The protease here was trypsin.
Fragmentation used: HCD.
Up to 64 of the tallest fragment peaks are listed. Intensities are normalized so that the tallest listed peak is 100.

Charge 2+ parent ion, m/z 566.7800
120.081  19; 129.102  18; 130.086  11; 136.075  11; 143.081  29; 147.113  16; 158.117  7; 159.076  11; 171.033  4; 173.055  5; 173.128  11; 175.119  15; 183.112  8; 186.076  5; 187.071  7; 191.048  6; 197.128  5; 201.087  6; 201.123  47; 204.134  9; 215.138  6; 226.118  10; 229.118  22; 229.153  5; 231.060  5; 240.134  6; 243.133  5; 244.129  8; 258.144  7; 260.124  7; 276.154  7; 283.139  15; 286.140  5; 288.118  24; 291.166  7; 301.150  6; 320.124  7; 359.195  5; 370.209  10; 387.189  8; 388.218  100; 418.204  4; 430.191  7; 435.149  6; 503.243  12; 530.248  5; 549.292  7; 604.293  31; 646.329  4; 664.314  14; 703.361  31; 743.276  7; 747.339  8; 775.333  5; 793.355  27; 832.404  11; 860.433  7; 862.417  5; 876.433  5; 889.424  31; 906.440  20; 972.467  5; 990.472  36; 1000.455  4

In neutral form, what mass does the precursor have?
The value is 1131.545 Da, the product of (m/z − 1.00728) and 2.

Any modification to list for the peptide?
Yes, carbamylation on the N-terminus.

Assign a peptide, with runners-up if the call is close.
[Carbamyl]-VTGEVTDPSGK
P(correct): 90%
Competing matches: none

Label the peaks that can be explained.
y1-H2O 129.102
y1-NH3 130.086
b1 143.081
y1 147.113
internal-TG 159.076
internal-VT-CO 173.128
internal-VT-H2O 183.112
internal-GE 187.071
internal-VT 201.123
y2 204.134
b2-H2O 226.118
internal-EV 229.118
b2 244.129
b3-H2O 283.139
internal-GEV 286.140
internal-TGE 288.118
y3 291.166
b3 301.150
y4-H2O 370.209
internal-TGEV 387.189
y4 388.218
b4 430.191
y5 503.243
y6 604.293
y7 703.361
y8 832.404
y9 889.424
y10-H2O 972.467
y10 990.472

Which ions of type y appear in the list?
y1, y2, y3, y4, y5, y6, y7, y8, y9 and y10.

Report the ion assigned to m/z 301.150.
The peak at m/z 301.150 belongs to b3, i.e. the first 3 residues (VTG), charge 1+.